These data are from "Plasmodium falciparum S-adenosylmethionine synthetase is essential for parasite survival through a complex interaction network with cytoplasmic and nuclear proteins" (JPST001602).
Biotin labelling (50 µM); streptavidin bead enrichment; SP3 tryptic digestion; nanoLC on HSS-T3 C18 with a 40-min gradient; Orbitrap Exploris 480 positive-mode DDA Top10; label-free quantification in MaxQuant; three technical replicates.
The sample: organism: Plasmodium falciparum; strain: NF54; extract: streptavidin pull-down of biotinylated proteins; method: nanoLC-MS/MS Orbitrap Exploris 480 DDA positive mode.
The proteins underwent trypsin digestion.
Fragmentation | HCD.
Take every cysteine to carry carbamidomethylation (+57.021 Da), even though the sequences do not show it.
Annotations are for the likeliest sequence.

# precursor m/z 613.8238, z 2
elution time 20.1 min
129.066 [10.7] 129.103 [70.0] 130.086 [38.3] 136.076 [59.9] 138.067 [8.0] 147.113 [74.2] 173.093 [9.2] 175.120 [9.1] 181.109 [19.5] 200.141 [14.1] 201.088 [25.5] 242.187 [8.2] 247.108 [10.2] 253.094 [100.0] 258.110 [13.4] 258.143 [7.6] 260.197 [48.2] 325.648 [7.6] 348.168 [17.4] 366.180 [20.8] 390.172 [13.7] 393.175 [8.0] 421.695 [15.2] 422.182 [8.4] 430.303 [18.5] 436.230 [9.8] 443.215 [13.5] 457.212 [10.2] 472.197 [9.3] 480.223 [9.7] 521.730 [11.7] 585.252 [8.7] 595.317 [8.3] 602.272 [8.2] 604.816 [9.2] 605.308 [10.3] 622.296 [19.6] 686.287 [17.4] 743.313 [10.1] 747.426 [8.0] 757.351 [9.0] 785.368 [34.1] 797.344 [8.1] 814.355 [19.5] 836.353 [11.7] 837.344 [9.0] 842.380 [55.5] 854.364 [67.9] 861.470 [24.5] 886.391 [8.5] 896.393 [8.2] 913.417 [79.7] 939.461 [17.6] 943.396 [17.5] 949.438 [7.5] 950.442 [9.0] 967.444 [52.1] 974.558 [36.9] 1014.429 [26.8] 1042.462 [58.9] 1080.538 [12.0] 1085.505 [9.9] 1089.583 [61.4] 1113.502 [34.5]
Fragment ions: 147.113 y1 +K | 260.197 y2 +I | 430.303 y4 +GI | 747.426 y7 +STE | 861.470 y8 +N | 974.558 y9 +I | 1089.583 y10 +D | 253.094 b2 +HD | 366.180 b3 +I | 480.223 b4 +N | 797.344 b7 +STE | 854.364 b8 +G | 967.444 b9 +I | 1080.538 b10 +I | 129.103 y1-18 | 130.086 y1-17 | 242.187 y2-18 | 348.168 b3-18 | 325.648 b6-18^2+ | 390.172 b7-18^2+ | 836.353 b8-18 | 837.344 b8-17 | 949.438 b9-18 | 939.461 a9 | 604.816 p-18^2+ | 605.308 p-17^2+ | 950.442 b9-18 M+1
Proposed sequence: HDINSTEGIIK, probability 99%
Mods: none
Elemental formula: C52H87N15O19
Mass error: +2.3 ppm
Matched intensity: 52%
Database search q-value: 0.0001
Neutral mass: 1225.633 Da
Order taken from the database: S5-E7